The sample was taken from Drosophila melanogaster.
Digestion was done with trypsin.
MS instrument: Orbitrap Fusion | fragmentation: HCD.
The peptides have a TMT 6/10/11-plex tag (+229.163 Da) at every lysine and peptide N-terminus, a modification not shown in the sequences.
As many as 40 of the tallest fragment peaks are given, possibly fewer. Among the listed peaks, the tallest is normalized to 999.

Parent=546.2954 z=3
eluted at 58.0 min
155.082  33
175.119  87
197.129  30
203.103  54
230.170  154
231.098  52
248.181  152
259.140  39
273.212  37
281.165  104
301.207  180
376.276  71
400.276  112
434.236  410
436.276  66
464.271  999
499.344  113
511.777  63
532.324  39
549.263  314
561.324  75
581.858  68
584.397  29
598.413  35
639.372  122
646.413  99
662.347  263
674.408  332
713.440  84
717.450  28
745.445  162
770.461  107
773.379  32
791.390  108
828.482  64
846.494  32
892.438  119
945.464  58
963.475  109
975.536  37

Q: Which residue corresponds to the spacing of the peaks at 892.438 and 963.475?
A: The step is 71.037; alanine (A) has residue mass 71.037 and matches it.

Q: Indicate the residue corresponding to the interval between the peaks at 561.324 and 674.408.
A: The gap amounts to 113.084; the matching residue is leucine or isoleucine (L/I) at residue mass 113.084.

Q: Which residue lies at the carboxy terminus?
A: R, arginine.

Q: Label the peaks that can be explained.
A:
y(1) +R	175.119
y(4) +GTT	434.236
y(5) +D	549.263
y(6) +I	662.347
y(7) +E	791.390
y(8) +T	892.438
y(9) +A	963.475
b(1) +A	301.207
b(2) +Y	464.271
b(3) +P	561.324
b(4) +I	674.408
b(5) +A	745.445
b(6) +T	846.494
b(7) +E	975.536
y(2)-17	259.140
y(7)-18	773.379
y(9)-18	945.464
b(6)-18	828.482
a(1)	273.212
a(2)	436.276
a(4)	646.413
a(5)	717.450
TT internal	203.103
TE internal	231.098
intact tag	230.170

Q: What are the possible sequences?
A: AYPIATEIDGTTR (secure)

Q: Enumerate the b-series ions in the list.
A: b1, b2, b3, b4, b5, b6 and b7.

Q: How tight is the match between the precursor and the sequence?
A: Since the calculated m/z is 546.2963, the error works out to -1.7 ppm.

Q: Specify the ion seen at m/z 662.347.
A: m/z: 662.347 | Ion: y(6) | Description: the last 6 residues (IDGTTR), charge 1+